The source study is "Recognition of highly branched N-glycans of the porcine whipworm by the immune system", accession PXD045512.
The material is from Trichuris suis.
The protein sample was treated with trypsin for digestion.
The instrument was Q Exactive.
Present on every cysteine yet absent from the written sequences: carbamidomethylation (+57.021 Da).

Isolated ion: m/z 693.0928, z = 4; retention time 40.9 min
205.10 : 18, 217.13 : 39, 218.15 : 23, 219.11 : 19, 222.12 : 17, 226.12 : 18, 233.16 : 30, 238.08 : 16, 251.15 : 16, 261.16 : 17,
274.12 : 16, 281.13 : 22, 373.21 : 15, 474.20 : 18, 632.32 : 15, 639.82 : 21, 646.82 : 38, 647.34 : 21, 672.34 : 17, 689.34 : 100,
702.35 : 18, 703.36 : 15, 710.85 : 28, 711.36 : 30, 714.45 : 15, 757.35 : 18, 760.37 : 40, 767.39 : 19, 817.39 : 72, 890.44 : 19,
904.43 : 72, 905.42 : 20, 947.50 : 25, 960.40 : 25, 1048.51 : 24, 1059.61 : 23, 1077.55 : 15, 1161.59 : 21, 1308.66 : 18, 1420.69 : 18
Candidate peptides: {"AGPFGTLFRPDNFIFGQSGAGNNWAK": "90%"}
Mods: none | Molecular formula: C128H181N35O35 | Theoretical neutral mass: 2768.3459 Da | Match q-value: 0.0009
Fragment assignments:
m/z 205.10: internal-FG
m/z 218.15: y2
m/z 226.12: b3
m/z 233.16: internal-LF-CO
m/z 261.16: internal-LF
m/z 632.32: y5
m/z 689.34: y6
m/z 702.35: b13-NH3(2+)
m/z 710.85: b13(2+)
m/z 711.36: b13(2+) iso1
m/z 760.37: y7
m/z 767.39: b14(2+)
m/z 817.39: y8
m/z 904.43: y9
m/z 947.50: b9
m/z 1161.59: y21-H2O(2+)
m/z 1420.69: b13